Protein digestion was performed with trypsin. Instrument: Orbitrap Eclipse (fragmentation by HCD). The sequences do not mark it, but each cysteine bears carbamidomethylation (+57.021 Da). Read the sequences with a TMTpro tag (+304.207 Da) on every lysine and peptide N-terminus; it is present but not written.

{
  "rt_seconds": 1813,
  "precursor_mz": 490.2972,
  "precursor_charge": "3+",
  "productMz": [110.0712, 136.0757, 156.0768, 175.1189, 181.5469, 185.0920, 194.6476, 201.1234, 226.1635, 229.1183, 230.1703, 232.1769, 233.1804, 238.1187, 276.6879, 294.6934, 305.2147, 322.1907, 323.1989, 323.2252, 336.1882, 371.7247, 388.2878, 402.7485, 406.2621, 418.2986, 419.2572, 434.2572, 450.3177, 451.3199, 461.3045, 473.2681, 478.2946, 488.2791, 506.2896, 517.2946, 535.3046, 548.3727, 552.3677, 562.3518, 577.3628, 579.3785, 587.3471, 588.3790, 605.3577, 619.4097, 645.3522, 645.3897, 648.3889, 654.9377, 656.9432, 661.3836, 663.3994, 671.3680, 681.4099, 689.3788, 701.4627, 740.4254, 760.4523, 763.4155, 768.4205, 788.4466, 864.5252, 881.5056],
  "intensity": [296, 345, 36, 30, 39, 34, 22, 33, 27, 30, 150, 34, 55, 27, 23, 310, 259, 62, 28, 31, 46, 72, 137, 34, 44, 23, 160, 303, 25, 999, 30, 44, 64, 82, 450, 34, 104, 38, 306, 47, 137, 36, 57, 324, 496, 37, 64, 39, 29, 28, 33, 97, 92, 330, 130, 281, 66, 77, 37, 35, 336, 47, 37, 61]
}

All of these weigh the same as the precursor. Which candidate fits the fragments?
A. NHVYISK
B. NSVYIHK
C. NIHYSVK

B (NSVYIHK). Count the b and y ions that match: 3 for A, 11 for B and 3 for C.

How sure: 0.99
Ions assigned: 451.3199: y(1), 605.3577: b(3), 506.2896: b(2), 136.0757: imm(Y), 768.4205: b(4), 588.3790: y(2), 294.6934: y(2)++, 110.0712: imm(H), 305.2147: intact tag, 419.2572: b(1), 577.3628: a(3), 488.2791: b(2)-H2O, 740.4254: a(4), 701.4627: y(3), 478.2946: a(2), 881.5056: b(5), 587.3471: b(3)-H2O, 864.5252: y(4), 226.1635: y(1)++